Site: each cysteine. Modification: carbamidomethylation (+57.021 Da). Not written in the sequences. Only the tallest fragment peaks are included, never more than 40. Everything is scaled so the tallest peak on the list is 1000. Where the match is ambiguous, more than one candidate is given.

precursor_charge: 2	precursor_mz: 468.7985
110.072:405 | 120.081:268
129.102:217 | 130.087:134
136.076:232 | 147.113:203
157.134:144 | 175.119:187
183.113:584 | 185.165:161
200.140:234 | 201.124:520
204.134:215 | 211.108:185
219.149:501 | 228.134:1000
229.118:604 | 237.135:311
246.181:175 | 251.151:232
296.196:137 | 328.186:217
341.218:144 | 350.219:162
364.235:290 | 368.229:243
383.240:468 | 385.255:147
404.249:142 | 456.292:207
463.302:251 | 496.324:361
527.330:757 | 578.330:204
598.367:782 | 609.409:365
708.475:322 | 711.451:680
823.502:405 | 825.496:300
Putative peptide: LDVLLHVK
Confidence: very strong
Modifications: none
Monoisotopic mass: 935.5804 Da
Precursor mass error: +2.2 ppm
Intensity explained: 40%
Bond coverage: 7 of 7
Protein: IQ motif and ubiquitin-like domain-containing protein (CHLRE_12g502000v5, A0A2K3D359)
Species: Chlamydomonas reinhardtii
Precursor neutral mass: 935.582 Da
Matched peaks:
147.113  y1
246.181  y2
383.240  y3
496.324  y4
609.409  y5
708.475  y6
823.502  y7
229.118  b2
328.186  b3
129.102  y1-H2O
130.087  y1-NH3
211.108  b2-H2O
201.124  a2
350.219  internal LHV
364.235  internal LLH
463.302  internal VLLH
110.072  Imm-H
Looks chimeric with: INLAAAPIR (2+, m/z 469.79): y1 175.119, b2 228.134, b3 341.218, y3 385.255, y4 456.292, y5 527.330, y6 598.367, y7 711.451, y8 825.496

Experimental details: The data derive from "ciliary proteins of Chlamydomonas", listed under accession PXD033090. Sampled organism(s): Chlamydomonas reinhardtii. Recorded for this sample: strain: 21gr (CC-1690, mt+); genotype: wild type; material: cilia. The digestion used trypsin. Acquired on Q Exactive HF with HCD.